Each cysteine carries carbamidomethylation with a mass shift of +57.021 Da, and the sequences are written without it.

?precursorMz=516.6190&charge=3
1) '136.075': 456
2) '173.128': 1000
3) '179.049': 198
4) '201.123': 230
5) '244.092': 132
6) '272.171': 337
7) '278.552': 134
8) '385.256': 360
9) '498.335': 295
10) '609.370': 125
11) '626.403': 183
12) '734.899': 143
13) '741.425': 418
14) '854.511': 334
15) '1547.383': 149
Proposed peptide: SISGSYVLDQILPR
Probability: 0.99
Modifications: none; Formula: C69H114N18O22; Mass error: -0.2 ppm; Cleavages seen: 7 of 13; Precursor neutral mass: 1546.835 Da; Cleavage: one end was not made by the enzyme
Annotation:
| m/z | ion |
|---|---|
| 136.075 | immonium Y |
| 173.128 | a2 |
| 201.123 | b2 |
| 244.092 | int(DQ) |
| 272.171 | y2 |
| 385.256 | y3 |
| 498.335 | y4 |
| 609.370 | y5-NH3 |
| 626.403 | y5 |
| 741.425 | y6 |
| 854.511 | y7 |

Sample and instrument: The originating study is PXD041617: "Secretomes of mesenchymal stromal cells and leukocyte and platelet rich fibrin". Organism(s): Homo sapiens. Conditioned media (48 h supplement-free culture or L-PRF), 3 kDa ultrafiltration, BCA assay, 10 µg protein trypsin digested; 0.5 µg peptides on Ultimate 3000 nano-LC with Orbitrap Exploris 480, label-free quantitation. Experimental condition: material: L-PRF conditioned medium; extract: conditioned medium, 3 kDa ultrafiltration. Digestion: trypsin. Peptide fragmentation: HCD.